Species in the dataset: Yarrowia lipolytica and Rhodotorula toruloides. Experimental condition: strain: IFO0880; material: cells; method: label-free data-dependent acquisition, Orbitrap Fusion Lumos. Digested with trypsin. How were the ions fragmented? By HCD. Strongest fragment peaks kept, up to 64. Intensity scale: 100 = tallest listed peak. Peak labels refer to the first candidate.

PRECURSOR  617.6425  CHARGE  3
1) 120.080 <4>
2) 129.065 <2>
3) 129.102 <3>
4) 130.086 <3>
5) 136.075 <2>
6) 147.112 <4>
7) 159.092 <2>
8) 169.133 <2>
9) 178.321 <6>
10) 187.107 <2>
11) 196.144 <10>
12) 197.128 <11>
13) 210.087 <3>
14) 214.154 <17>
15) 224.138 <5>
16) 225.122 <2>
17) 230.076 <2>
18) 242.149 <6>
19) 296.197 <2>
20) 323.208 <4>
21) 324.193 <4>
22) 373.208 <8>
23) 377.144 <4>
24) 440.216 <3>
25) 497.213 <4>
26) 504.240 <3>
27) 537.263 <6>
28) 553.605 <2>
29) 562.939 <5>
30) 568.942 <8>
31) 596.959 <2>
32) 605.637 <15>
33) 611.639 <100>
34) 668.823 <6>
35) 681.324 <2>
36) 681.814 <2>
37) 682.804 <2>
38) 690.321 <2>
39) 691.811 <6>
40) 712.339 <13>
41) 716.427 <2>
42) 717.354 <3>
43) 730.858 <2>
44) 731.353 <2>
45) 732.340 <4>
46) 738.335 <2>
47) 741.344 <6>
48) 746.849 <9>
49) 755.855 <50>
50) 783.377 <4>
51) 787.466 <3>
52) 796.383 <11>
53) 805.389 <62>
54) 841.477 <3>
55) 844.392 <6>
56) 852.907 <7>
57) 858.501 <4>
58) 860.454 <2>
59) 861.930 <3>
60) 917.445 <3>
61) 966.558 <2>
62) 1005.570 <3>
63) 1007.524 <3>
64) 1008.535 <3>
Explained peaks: 147.112 y1, 373.208 y3, 187.107 y3(2+), 841.477 y7, 668.823 y12(2+), 712.339 y13(2+), 755.855 y14(2+), 504.240 y14(3+), 805.389 y15(2+), 537.263 y15(3+), 861.930 y16(2+), 242.149 b2, 129.102 y1-18, 130.086 y1-17, 746.849 y14-18(2+), 796.383 y15-18(2+), 224.138 b2-18, 225.122 b2-17, 323.208 b3-18, 324.193 b3-17, 214.154 a2, 611.639 precursor-18(3+), 129.065 internal GA, 169.133 internal VP-28, 197.128 internal VP
Leading candidate: QIVSSTGALDLQQVPEK, carrying a calcium ion in place of two protons (+37.947 Da) at an undetermined site [highly likely]